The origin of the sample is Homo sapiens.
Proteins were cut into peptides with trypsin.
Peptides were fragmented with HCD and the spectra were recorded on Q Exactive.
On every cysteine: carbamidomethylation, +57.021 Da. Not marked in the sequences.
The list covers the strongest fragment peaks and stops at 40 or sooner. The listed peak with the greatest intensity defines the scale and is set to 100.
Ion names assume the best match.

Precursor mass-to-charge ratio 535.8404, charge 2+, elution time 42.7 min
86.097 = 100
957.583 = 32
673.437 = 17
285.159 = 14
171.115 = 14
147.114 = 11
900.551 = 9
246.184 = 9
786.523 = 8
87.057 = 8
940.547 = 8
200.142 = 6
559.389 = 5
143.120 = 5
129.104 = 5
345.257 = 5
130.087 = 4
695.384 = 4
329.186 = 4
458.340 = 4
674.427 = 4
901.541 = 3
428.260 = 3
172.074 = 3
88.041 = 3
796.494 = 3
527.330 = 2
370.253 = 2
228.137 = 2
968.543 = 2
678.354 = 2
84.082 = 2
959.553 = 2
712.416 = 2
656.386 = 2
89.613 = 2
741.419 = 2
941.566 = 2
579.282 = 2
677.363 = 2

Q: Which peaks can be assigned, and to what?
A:
147.114  y1 +K
246.184  y2 +V
345.257  y3 +V
458.340  y4 +L
559.389  y5 +T
673.437  y6 +N
786.523  y7 +L
957.583  y9 +GN
171.115  b2 +IG
285.159  b3 +N
129.104  y1-H2O
130.087  y1-NH3
940.547  y9-NH3
143.120  a2
527.330  precursor-NH3++
172.074  internal GN
200.142  internal NL-CO
228.137  internal NL
329.186  internal LNT
84.082  Imm-K-NH3
86.097  Imm-L/I
87.057  Imm-N

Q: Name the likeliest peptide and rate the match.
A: IGNLNTLVVK - confident